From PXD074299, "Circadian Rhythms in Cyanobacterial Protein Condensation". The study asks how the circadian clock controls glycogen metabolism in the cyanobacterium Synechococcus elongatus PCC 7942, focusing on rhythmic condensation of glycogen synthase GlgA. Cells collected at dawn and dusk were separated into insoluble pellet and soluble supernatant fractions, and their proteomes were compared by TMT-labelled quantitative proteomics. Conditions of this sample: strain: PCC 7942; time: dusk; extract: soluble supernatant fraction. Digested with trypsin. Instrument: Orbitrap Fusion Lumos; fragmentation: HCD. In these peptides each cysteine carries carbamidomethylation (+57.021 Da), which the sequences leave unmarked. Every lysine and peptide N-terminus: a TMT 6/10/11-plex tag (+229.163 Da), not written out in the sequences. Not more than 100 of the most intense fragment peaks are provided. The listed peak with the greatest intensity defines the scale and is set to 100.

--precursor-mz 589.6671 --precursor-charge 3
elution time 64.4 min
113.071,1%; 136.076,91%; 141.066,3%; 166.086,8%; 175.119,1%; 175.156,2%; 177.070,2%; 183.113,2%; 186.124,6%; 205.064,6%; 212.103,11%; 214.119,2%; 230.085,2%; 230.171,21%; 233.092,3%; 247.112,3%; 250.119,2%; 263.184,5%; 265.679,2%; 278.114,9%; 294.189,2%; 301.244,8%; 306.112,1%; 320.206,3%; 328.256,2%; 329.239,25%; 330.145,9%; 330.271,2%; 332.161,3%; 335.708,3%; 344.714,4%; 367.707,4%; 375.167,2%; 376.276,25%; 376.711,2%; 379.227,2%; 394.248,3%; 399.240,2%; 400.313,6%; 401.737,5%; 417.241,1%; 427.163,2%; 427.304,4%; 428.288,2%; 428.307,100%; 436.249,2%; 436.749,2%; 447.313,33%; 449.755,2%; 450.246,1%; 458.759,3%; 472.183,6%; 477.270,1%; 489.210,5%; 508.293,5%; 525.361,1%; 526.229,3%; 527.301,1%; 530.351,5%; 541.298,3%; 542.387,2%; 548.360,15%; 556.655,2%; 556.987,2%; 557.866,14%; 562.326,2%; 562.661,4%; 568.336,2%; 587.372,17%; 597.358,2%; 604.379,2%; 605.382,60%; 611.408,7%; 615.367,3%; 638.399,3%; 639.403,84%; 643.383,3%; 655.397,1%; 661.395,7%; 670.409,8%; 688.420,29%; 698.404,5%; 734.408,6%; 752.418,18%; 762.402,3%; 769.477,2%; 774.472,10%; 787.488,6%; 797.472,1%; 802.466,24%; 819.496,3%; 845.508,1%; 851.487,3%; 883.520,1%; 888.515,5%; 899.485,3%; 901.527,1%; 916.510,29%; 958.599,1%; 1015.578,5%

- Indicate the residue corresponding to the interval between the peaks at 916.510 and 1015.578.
  The residue matching the gap of 99.068 is valine (V), residue mass 99.068.

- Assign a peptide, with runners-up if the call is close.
  VVPNYNVM[+15.9949]GTAK
Confidence: 0.99

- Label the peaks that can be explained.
  136.076 immonium Y, 177.070 internal-M[+15.9949]G-CO, 186.124 internal-NV-CO, 205.064 internal-M[+15.9949]G, 212.103 internal-PN, 214.119 internal-NV, 230.171 intact tag, 247.112 internal-VM[+15.9949], 250.119 internal-NY-CO, 265.679 y3-H2O++, 278.114 internal-NY, 294.189 y4-H2O++, 301.244 a1, 306.112 internal-M[+15.9949]GT, 329.239 b1, 344.714 y5-CH4SO++, 367.707 y5-H2O++, 375.167 internal-PNY, 376.276 y1, 376.711 y5++, 400.313 a2, 417.241 y6-H2O++, 428.307 b2, 447.313 y2, 489.210 internal-PNYN, 525.361 b3, 530.351 y3-H2O, 548.360 y3, 568.336 precursor-CH4SO+++, 587.372 y4-H2O, 605.382 y4, 611.408 a4, 639.403 b4, 688.420 y5-CH4SO, 734.408 y5-H2O, 752.418 y5, 774.472 a5, 787.488 y6-CH4SO, 802.466 b5, 851.487 y6, 888.515 a6, 899.485 b6-NH3, 901.527 y7-CH4SO, 916.510 b6, 1015.578 b7